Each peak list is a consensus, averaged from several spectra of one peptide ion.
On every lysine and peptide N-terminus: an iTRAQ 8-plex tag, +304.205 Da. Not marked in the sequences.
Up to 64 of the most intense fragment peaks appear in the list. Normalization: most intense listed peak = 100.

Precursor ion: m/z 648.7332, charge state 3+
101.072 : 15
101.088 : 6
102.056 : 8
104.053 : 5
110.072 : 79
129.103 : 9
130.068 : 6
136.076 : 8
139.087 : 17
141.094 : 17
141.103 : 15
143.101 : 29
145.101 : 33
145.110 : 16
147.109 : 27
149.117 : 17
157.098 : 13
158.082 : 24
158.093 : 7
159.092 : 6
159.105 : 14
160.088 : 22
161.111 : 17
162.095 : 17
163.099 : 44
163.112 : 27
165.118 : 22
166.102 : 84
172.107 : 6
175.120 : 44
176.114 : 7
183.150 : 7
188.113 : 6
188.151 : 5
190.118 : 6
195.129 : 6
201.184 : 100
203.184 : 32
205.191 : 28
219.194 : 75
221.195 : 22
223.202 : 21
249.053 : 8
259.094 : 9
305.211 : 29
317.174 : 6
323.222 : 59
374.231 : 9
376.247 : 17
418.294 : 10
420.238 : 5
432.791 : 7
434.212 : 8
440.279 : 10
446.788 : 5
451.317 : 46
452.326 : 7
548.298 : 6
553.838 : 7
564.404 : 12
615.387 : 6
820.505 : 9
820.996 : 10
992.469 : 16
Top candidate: INDKHIEVIVR
Estimated confidence: 90%
Modifications: only the fixed ones
Chemical formula: C73[13C]14H150N24[15N]2O23
Calculated monoisotopic mass: 1943.1778 Da
Matched intensity: 14%
Residues whose order the peaks leave open: N2-I6, E7-V10
Marked peaks:
E immonium	102.056
H immonium	110.072
y1-NH3	158.093
y1	175.120
cleaved tag	305.211
b1	418.294
y5	615.387

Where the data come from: Taxon: Escherichia coli. Fragmented by HCD.